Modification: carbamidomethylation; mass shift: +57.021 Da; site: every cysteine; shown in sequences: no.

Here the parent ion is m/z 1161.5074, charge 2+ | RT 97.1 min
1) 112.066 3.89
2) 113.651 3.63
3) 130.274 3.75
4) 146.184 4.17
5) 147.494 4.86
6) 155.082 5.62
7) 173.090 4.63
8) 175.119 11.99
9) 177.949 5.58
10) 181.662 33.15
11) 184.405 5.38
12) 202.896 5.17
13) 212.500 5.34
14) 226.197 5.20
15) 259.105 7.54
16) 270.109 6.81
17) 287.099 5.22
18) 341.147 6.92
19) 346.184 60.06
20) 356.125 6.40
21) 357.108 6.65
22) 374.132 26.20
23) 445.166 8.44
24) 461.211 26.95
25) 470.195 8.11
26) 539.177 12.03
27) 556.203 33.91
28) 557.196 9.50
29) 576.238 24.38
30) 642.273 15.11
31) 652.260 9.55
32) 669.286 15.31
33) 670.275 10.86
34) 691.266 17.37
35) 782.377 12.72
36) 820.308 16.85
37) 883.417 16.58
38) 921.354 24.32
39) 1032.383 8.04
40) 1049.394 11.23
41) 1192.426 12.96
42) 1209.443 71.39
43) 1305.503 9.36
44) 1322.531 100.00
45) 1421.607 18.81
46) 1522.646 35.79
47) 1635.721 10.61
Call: EASGNDLLTVLCQTEDDDGNR 99%
Modifications: only the fixed ones
Chemical formula: C91H148N28O41S
Theoretical neutral mass: 2321.0077 Da
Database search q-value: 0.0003
From protein: Putative cytochrome P450 136 (cyp136, P9WPM7)
Position in protein: 267-287
Fragment ions:
1) 112.066 3.89 ?
2) 113.651 3.63 ?
3) 130.274 3.75 ?
4) 146.184 4.17 ?
5) 147.494 4.86 ?
6) 155.082 5.62 ?
7) 173.090 4.63 a2
8) 175.119 11.99 y1
9) 177.949 5.58 ?
10) 181.662 33.15 ?
11) 184.405 5.38 ?
12) 202.896 5.17 ?
13) 212.500 5.34 ?
14) 226.197 5.20 ?
15) 259.105 7.54 int(SGN)
16) 270.109 6.81 b3-H2O
17) 287.099 5.22 int(GND)
18) 341.147 6.92 ?
19) 346.184 60.06 y3
20) 356.125 6.40 ?
21) 357.108 6.65 ?
22) 374.132 26.20 int(SGND)
23) 445.166 8.44 ?
24) 461.211 26.95 y4
25) 470.195 8.11 ?
26) 539.177 12.03 ?
27) 556.203 33.91 b6-H2O
28) 557.196 9.50 ?
29) 576.238 24.38 y5
30) 642.273 15.11 ?
31) 652.260 9.55 ?
32) 669.286 15.31 b7-H2O
33) 670.275 10.86 b7-NH3
34) 691.266 17.37 y6
35) 782.377 12.72 ?
36) 820.308 16.85 y7
37) 883.417 16.58 b9-H2O
38) 921.354 24.32 y8
39) 1032.383 8.04 y9-NH3
40) 1049.394 11.23 ?
41) 1192.426 12.96 y10-NH3
42) 1209.443 71.39 y10
43) 1305.503 9.36 y11-NH3
44) 1322.531 100.00 y11
45) 1421.607 18.81 y12
46) 1522.646 35.79 y13
47) 1635.721 10.61 y14

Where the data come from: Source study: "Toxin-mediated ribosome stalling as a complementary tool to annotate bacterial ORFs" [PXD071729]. Organism of origin: Mycobacterium tuberculosis H37Rv. The enzyme used for digestion was trypsin. Analysis was carried out on Orbitrap Eclipse.